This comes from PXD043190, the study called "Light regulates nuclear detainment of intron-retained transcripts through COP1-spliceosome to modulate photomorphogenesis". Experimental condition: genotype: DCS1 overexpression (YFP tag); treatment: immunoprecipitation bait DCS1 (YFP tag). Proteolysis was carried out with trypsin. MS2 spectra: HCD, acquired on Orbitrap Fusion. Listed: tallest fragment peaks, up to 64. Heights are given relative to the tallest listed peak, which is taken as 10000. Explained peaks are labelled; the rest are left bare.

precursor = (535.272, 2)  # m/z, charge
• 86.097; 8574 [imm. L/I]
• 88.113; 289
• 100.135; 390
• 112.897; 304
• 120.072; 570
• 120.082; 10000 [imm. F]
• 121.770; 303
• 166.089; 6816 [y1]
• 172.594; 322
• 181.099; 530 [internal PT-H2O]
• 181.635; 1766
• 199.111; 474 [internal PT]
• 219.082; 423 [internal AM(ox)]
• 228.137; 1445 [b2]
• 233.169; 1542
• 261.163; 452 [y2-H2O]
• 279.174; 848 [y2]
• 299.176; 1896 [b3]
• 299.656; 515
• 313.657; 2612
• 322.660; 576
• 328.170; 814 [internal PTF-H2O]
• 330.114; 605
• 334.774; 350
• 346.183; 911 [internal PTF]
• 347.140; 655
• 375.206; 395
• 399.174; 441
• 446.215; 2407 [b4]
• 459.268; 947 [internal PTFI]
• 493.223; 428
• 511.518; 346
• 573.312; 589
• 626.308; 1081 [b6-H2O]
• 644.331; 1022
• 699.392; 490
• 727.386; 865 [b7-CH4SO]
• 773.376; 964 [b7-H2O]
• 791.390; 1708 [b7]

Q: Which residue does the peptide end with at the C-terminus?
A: Phenylalanine, F.

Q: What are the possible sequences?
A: VQAM(ox)PTFIF (0.99)

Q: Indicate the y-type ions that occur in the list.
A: y1 and y2.